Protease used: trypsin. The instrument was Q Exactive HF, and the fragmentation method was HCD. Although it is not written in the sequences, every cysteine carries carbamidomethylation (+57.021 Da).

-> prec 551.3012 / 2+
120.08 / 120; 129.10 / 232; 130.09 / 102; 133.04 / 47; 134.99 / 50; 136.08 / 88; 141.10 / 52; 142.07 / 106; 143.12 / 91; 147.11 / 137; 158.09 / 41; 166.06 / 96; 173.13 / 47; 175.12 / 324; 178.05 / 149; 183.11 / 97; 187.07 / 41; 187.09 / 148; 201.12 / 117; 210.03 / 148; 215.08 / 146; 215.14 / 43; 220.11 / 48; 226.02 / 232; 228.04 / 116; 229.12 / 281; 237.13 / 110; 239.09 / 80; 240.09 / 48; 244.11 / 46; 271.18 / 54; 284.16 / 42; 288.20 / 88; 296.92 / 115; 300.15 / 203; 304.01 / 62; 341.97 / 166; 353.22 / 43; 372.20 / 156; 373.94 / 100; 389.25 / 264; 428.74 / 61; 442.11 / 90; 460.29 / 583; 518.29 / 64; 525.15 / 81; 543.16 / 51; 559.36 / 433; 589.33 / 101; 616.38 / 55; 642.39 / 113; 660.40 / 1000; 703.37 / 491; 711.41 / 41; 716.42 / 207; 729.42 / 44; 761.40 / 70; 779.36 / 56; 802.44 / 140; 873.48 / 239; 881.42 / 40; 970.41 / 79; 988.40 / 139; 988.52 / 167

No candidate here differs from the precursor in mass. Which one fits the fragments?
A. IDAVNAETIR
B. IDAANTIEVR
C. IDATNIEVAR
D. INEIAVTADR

(A)

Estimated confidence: 0.99
Labelled peaks: 703.37 y6, 175.12 y1, 229.12 b2, 389.25 y3, 873.48 y8, 300.15 b3, 802.44 y7, 201.12 a2, 589.33 y5, 288.20 y2, 518.29 y4, 271.18 y2-NH3, 158.09 y1-NH3